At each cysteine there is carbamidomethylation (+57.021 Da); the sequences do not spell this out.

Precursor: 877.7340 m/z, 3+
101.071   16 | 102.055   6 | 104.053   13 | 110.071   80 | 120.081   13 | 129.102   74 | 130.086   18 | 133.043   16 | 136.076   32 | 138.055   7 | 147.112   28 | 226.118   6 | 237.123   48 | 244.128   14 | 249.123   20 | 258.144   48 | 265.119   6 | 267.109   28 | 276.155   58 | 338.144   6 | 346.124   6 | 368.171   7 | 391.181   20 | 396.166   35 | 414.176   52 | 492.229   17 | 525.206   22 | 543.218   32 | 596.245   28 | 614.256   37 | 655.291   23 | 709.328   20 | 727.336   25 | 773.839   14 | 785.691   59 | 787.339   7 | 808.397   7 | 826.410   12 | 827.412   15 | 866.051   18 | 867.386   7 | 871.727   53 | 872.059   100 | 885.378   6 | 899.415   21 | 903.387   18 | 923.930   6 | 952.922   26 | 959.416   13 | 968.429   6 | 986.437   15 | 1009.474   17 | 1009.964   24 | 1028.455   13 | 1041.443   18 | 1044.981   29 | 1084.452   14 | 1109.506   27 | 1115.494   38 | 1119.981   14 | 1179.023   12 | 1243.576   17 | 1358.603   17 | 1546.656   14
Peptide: EFHEAIVCVGMDKSEIMYTDEK
How sure: 0.99
Mods: only the fixed ones
Chemical formula: C113H175N27O39S3
Calculated mass: 2630.1703 Da
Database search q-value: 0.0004
From protein: Lipocalin/cytosolic fatty-acid binding domain-containing protein (LOC100050100, A0A9L0RPN5)
Position in protein: 158-179
Organism: Equus caballus
Observed mass: 2630.180 Da
What each peak is: 147.11 (y1); 276.16 (y2); 391.18 (y3); 492.23 (y4); 655.29 (y5); 899.42 (y7); 1028.46 (y8); 1115.49 (y9); 1243.58 (y10); 1358.60 (y11); 773.84 (y13^2); 903.39 (y15^2); 952.92 (y16^2); 1009.47 (y17^2); 1044.98 (y18^2); 1109.51 (y19^2); 785.69 (y20^3); 414.18 (b3); 543.22 (b4); 614.26 (b5); 727.34 (b6); 826.41 (b7); 986.44 (b8); 129.10 (y1-H2O); 130.09 (y1-NH3); 258.14 (y2-H2O); 396.17 (b3-H2O); 525.21 (b4-H2O); 596.25 (b5-H2O); 709.33 (b6-H2O); 808.40 (b7-H2O); 968.43 (b8-H2O); 102.06 (a1); 249.12 (a2); 871.73 (prec-H2O^3); 872.06 (prec-NH3^3); 237.12 (int. YT-CO); 244.13 (int. DK); 265.12 (int. YT); 267.11 (int. HE); 338.14 (int. HEA); 346.12 (int. TDE); 104.05 (imm M); 110.07 (imm H); 120.08 (imm F); 133.04 (imm C(cam)); 136.08 (imm Y)

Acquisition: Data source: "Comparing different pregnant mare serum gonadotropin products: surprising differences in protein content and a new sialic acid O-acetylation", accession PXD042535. Sample: Equus caballus. The study compares the protein composition and the site-specific N-glycosylation of four commercial pregnant mare serum gonadotropin (equine chorionic gonadotropin) products by proteomics. Each product is one run, analysed for protein identification and glycopeptides. The sample: material: pregnant mare serum gonadotropin product; product: company D. Protease used: trypsin. These spectra were measured on Q Exactive.